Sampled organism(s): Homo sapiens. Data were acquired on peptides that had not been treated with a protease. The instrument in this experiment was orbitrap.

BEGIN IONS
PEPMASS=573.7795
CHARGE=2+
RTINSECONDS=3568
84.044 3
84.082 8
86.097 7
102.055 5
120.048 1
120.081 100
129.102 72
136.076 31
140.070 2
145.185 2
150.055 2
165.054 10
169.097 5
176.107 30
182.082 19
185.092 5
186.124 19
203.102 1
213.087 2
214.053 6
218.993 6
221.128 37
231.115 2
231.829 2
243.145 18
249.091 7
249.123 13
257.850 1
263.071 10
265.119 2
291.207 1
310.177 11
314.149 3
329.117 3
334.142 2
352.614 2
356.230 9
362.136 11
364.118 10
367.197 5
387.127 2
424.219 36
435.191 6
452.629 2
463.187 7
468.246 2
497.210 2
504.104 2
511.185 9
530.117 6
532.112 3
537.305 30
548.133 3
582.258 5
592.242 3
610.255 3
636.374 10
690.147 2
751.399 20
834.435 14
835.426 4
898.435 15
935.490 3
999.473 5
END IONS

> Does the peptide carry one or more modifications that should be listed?
Yes. What should be reported: oxidation on M3.

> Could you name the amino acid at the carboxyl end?
Tyrosine, written Y.

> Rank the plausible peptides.
FTM[Oxidation]DVIGGKY (confidence 99%)

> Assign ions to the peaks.
84.082 -> imm. K-NH3 | 86.097 -> imm. L/I | 120.081 -> imm. F | 136.076 -> imm. Y | 182.082 -> y1 | 186.124 -> int. GK | 221.128 -> a2 | 231.115 -> b2-H2O | 243.145 -> int. GGK | 249.091 -> int. TM[Oxidation] | 249.123 -> b2 | 263.071 -> int. M[Oxidation]D | 310.177 -> y2 | 356.230 -> int. IGGK | 362.136 -> int. M[Oxidation]DV | 364.118 -> int. TM[Oxidation]D | 367.197 -> y3 | 424.219 -> y4 | 463.187 -> int. TM[Oxidation]DV | 511.185 -> b4 | 537.305 -> y5 | 582.258 -> a5 | 592.242 -> b5-H2O | 610.255 -> b5 | 636.374 -> y6 | 751.399 -> y7 | 834.435 -> y8-CH4SO | 898.435 -> y8 | 935.490 -> y9-CH4SO | 999.473 -> y9

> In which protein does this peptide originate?
Tyrosine-protein phosphatase non-receptor type 23 (PTPN23, Q9H3S7), residues 300 to 309.

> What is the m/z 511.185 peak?
The peak at m/z 511.185 comes from b4, that is, the first 4 residues (FTMD), charge 1+.

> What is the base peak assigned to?
m/z 120.081 represents imm. F, namely the immonium ion of phenylalanine.

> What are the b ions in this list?
b2, b4 and b5.